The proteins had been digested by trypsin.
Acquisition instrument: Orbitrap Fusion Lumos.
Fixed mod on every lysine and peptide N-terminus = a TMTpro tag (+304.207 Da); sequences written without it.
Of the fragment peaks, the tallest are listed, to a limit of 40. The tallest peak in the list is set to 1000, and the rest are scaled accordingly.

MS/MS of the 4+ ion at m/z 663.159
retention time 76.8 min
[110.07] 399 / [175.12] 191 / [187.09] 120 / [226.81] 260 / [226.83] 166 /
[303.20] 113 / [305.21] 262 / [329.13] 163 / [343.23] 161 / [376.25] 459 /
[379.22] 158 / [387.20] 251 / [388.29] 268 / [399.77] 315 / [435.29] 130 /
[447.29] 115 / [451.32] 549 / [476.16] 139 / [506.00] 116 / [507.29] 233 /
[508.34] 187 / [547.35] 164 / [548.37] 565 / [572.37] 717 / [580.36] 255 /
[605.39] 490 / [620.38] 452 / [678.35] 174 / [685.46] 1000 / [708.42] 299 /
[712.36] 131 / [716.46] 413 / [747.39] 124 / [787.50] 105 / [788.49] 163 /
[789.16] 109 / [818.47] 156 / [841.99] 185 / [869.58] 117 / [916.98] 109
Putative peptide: APVILAVNKVDNVQEK (0.90)
Mods: only the fixed ones; Chemical formula: C101[13C]21H208N24[15N]6O33; Monoisotopic mass: 2648.6047 Da; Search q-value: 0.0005; Order not shown by the fragments: P2-V3, L5-A6, V7-V13
Fragment ions:
451.32: y1
580.36: y2
708.42: y3
376.25: b1
572.37: b3
685.46: b4
869.58: b6
305.21: intact tag